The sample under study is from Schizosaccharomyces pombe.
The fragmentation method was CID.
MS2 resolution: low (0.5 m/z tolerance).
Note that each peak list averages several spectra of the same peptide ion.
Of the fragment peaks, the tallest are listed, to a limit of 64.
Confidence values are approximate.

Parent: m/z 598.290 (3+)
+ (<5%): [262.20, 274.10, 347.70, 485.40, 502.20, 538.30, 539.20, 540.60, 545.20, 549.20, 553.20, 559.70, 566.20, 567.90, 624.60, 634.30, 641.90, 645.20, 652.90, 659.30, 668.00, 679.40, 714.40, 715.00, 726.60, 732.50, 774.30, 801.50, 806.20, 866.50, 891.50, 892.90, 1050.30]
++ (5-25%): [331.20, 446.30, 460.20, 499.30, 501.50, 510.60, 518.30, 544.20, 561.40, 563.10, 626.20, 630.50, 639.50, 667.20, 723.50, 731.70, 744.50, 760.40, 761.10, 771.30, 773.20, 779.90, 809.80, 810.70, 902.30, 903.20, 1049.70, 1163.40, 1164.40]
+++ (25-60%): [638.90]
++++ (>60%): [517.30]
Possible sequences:
* YAIYDFEFNLGEGVR (confident)
Chemical formula: C84H117N19O25
Calculated mass: 1791.8468 Da
Explained intensity: 65%
Source protein: Cofilin (cof1, P78929)
Residues: 64-78
Species: Schizosaccharomyces pombe
Identified fragments: y5 (517.30) | b10(2+) (638.90) | b14(2+) (809.80) | y5 M+1 (518.30) | b9 (1163.40) | y3 (331.20) | y6 (630.50) | b7 (902.30) | b9 M+1 (1164.40) | y4 (460.20) | b7 M+1 (903.20) | b5 (626.20) | b11(2+) (667.20) | y7 (744.50) | b6 (773.20) | y8(2+) (446.30) | y13(2+) (779.90) | y5-18 (499.30) | y11(2+) (641.90) | y8 (891.50) | y2 (274.10)